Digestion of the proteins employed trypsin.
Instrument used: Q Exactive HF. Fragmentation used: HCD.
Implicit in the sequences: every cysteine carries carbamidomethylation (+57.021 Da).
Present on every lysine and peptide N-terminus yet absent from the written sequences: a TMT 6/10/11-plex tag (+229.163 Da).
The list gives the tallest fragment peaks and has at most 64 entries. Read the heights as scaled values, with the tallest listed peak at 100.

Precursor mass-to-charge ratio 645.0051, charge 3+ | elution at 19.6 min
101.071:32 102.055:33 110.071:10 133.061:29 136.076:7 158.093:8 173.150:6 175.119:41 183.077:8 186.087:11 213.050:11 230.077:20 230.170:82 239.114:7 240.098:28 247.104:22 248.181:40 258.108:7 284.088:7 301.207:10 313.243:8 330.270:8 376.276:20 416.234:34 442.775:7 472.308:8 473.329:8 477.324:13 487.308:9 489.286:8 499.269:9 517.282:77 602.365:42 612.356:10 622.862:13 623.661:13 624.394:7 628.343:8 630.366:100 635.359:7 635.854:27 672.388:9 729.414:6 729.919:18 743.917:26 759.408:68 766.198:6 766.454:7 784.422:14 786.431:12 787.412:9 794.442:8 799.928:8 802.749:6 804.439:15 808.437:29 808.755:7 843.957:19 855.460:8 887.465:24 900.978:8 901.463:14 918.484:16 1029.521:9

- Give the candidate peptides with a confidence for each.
  ADTLEQQNKEANN (confidence 99%)

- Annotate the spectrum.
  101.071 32 imm Q
102.055 33 imm E
110.071 10 ?
133.061 29 y1
136.076 7 ?
158.093 8 internal AN-CO
173.150 6 ?
175.119 41 ?
183.077 8 ?
186.087 11 internal AN
213.050 11 ?
230.077 20 y2-NH3
230.170 82 intact tag
239.114 7 ?
240.098 28 internal EQ-H2O
247.104 22 y2
248.181 40 ?
258.108 7 internal EQ
284.088 7 ?
301.207 10 b1
313.243 8 ?
330.270 8 ?
376.276 20 ?
416.234 34 b2
442.775 7 ?
472.308 8 internal NK
473.329 8 ?
477.324 13 ?
487.308 9 internal KE
489.286 8 a3
499.269 9 b3-H2O
517.282 77 b3
602.365 42 ?
612.356 10 b4-H2O
622.862 13 ?
623.661 13 ?
624.394 7 ?
628.343 8 ?
630.366 100 b4
635.359 7 ?
635.854 27 ?
672.388 9 internal NKEA
729.414 6 internal QNKE
729.919 18 ?
743.917 26 b9^2
759.408 68 b5
766.198 6 ?
766.454 7 ?
784.422 14 ?
786.431 12 y5-H2O
787.412 9 y5-NH3
794.442 8 ?
799.928 8 b10-NH3^2
802.749 6 ?
804.439 15 y5
808.437 29 b10^2
808.755 7 ?
843.957 19 b11^2
855.460 8 ?
887.465 24 b6
900.978 8 b12^2
901.463 14 y6-NH3
918.484 16 y6
1029.521 9 y7-NH3

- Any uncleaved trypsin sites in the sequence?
  Uncut after K9; total 1.

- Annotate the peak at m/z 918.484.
  The ion y6 gives the peak at m/z 918.484; it corresponds to the last 6 residues (NKEANN), charge 1+.

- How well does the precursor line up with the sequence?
  Calculated m/z: 645.0058; error: -1.0 ppm.